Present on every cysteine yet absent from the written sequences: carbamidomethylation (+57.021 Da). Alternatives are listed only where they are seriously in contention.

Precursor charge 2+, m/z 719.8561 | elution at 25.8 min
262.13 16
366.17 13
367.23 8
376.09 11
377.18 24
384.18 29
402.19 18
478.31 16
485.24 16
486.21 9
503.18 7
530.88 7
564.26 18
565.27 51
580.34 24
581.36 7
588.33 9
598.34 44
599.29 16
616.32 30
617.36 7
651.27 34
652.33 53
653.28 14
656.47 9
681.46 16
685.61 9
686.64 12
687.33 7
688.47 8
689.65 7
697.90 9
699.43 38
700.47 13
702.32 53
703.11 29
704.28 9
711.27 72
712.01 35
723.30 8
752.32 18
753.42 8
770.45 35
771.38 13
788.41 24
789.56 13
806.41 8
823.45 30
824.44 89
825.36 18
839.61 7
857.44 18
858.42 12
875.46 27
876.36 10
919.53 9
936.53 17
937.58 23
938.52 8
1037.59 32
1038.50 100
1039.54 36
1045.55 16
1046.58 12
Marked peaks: 262.13 y2; 376.09 y3; 384.18 b5-H2O; 402.19 b5; 485.24 b6-H2O; 503.18 b6; 564.26 y5; 588.33 a7; 598.34 b7-H2O; 599.29 b7-H2O iso1; 616.32 b7; 617.36 b7 iso1; 651.27 y6; 711.27 precursor-H2O(2+); 770.45 b9-H2O; 771.38 b9-H2O iso1; 788.41 b9; 789.56 b9 iso1; 806.41 y8-NH3; 823.45 y8; 857.44 b10-H2O; 858.42 b10-H2O iso1; 875.46 b10; 876.36 b10 iso1; 936.53 y9; 1037.59 y10; 1045.55 b12-H2O; 1046.58 b12-H2O iso1
Best match: GGTSVTLTASSTNDK
Confidence: 0.99
PTMs: none
Monoisotopic mass: 1437.6947 Da
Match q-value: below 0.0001
From protein: Protein translocase subunit SecD (secD, U1FFS1)
Species: Cutibacterium granulosum
Order not fixed by the main ion series: G1-V5, T8-A9, S11-T12, D14-K15

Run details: The origin of the sample is Cutibacterium granulosum DSM 20700. The peptides result from digestion with trypsin. MS/MS on Orbitrap Fusion Lumos, fragmentation by CID. Fragment m/z values are accurate only to about 0.5.